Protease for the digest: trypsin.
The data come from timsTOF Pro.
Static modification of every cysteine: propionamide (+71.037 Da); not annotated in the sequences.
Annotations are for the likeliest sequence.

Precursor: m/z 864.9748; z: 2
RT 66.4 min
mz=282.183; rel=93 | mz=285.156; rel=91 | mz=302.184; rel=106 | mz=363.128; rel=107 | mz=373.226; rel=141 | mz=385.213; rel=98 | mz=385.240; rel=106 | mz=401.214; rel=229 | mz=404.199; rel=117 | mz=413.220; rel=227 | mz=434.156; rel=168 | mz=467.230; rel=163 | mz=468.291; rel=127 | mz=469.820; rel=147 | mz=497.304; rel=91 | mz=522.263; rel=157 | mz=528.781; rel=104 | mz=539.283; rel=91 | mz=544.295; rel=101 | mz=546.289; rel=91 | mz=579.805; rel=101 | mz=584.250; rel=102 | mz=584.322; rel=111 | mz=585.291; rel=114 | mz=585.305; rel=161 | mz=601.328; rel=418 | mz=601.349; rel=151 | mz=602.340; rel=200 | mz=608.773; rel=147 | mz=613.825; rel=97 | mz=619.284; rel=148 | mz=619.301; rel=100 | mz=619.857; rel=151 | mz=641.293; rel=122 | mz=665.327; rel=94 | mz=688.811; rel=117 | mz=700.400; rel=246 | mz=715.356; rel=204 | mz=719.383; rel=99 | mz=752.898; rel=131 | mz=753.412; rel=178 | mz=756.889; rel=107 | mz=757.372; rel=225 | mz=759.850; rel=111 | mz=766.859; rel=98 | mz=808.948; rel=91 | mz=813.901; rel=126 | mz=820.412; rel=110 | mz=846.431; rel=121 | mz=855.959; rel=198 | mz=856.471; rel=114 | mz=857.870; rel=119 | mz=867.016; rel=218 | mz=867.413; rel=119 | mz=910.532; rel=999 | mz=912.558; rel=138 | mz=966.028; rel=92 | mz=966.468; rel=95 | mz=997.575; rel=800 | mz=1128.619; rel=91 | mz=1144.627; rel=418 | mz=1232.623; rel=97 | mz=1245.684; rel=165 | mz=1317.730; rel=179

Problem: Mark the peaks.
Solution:
ion	m/z
b3	285.156
y3	401.214
b4	413.220
b5-NH3	467.230
b6	585.305
y5	601.328
y6	700.400
precursor-H2O^2+	855.959
precursor-NH3^2+	856.471
y8	910.532
y9	997.575
b11	1128.619
y10	1144.627
y11	1245.684

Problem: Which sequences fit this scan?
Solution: {"LGNQATFSPIVTVEPR": 0.99}

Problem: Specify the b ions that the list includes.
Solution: b3, b4, b6 and b11.

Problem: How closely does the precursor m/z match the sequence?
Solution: +8.3 ppm, based on a calculated m/z of 864.9676.

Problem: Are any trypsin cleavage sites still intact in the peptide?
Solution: No missed cleavages.

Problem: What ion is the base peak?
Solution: Ion: y8. m/z: 910.532. Corresponds to the last 8 residues (PIVTVEPR), charge 1+.